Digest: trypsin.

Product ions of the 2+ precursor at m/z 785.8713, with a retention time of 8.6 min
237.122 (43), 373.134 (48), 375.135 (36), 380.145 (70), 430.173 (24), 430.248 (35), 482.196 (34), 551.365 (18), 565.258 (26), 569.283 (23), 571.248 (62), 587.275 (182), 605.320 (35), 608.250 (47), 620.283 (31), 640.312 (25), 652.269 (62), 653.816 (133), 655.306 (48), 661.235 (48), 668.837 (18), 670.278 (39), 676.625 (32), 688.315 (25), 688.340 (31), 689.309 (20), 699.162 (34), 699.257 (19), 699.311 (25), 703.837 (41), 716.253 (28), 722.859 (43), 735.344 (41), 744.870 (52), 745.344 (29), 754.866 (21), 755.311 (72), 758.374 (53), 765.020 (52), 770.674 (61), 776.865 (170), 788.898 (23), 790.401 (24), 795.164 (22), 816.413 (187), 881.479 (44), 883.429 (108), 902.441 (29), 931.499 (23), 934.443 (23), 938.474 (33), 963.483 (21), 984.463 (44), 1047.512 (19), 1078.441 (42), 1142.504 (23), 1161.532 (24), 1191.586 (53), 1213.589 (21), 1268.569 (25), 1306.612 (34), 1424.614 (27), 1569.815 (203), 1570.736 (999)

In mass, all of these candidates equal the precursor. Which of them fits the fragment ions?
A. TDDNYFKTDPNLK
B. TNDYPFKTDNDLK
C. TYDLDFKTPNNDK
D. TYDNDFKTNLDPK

Answer: C

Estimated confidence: 99%
Marked peaks: {"237.122": "a2", "380.145": "b3", "587.275": "y5", "608.250": "b5", "653.816": "y11²⁺", "655.306": "b11²⁺", "688.315": "y6", "735.344": "y12²⁺", "755.311": "b6", "776.865": "prec-H2O²⁺", "816.413": "y7", "883.429": "b7", "963.483": "y8", "984.463": "b8", "1191.586": "y10", "1306.612": "y11", "1424.614": "b12", "1570.736": "prec"}